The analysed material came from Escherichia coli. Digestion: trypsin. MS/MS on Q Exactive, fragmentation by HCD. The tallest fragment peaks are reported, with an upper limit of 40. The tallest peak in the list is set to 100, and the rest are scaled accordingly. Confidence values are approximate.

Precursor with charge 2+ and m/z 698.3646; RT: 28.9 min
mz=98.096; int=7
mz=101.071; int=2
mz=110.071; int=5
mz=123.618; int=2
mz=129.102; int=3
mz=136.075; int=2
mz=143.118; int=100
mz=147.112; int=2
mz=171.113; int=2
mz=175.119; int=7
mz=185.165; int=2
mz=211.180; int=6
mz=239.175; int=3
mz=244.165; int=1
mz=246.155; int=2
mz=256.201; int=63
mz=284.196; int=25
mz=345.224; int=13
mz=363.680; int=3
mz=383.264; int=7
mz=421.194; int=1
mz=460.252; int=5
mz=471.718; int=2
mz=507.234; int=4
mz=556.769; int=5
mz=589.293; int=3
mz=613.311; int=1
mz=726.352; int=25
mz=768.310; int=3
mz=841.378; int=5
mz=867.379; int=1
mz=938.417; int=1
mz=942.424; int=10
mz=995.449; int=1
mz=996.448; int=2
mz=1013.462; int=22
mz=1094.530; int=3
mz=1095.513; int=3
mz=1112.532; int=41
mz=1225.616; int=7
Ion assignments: 175.119 [y1], 246.155 [y2], 345.224 [y3], 460.252 [y4], 589.293 [y5], 726.352 [y6], 363.680 [y6^2], 841.378 [y7], 421.194 [y7^2], 942.424 [y8], 471.718 [y8^2], 1013.462 [y9], 507.234 [y9^2], 1112.532 [y10], 556.769 [y10^2], 1225.616 [y11], 613.311 [y11^2], 171.113 [b1], 284.196 [b2], 383.264 [b3], 995.449 [y9-18], 1094.530 [y10-18], 1095.513 [y10-17], 143.118 [a1], 256.201 [a2], 110.071 [Imm-H], 996.448 [y9-18 iso1]
Top candidate: (cam)-IIVATDHEDVAR (moderate)
Precursor neutral mass: 1394.715 Da